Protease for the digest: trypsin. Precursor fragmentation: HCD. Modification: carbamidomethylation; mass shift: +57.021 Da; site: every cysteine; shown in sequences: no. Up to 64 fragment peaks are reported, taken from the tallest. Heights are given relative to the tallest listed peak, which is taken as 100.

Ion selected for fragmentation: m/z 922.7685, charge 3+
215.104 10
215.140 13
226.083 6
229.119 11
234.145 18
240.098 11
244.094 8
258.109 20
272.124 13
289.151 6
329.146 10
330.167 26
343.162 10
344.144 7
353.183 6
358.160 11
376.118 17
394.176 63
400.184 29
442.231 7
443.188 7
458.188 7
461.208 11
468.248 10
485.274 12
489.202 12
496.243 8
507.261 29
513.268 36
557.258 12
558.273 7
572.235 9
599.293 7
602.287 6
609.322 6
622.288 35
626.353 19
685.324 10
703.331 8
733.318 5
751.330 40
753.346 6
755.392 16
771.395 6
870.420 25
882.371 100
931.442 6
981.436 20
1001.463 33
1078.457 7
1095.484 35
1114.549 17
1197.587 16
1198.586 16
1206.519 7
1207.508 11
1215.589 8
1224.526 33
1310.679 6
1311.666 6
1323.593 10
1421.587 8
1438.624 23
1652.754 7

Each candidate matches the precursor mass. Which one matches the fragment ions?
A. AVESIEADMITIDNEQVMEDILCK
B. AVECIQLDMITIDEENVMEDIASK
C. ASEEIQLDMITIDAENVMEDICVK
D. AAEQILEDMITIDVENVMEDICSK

Candidate D.

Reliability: confident
Annotation: y2 = 234.145; y3 = 394.176; y4 = 507.261; y5 = 622.288; y6 = 751.330; y7 = 882.371; y8 = 981.436; y9 = 1095.484; y10 = 1224.526; y11 = 1323.593; y12 = 1438.624; y14 = 1652.754; b3 = 272.124; b4 = 400.184; b5 = 513.268; b6 = 626.353; b7 = 755.392; b8 = 870.420; b9 = 1001.463; b10 = 1114.549; b11 = 1215.589; y6-H2O = 733.318; y9-NH3 = 1078.457; y10-H2O = 1206.519; y10-NH3 = 1207.508; y12-NH3 = 1421.587; b5-NH3 = 496.243; b6-NH3 = 609.322; b11-H2O = 1197.587; b12-H2O = 1310.679; a5 = 485.274; int. DV = 215.104; int. IT = 215.140; int. EN-H2O = 226.083; int. ID = 229.119; int. EQ-H2O = 240.098; int. EN = 244.094; int. EQ = 258.109; int. AEQ = 329.146; int. TID = 330.167; int. VEN = 343.162; int. DVE = 344.144; int. LED = 358.160; int. EDM = 376.118; int. AEQI = 442.231; int. DVEN = 458.188; int. DMIT = 461.208; int. LEDM = 489.202; b11-H2O M+1 = 1198.586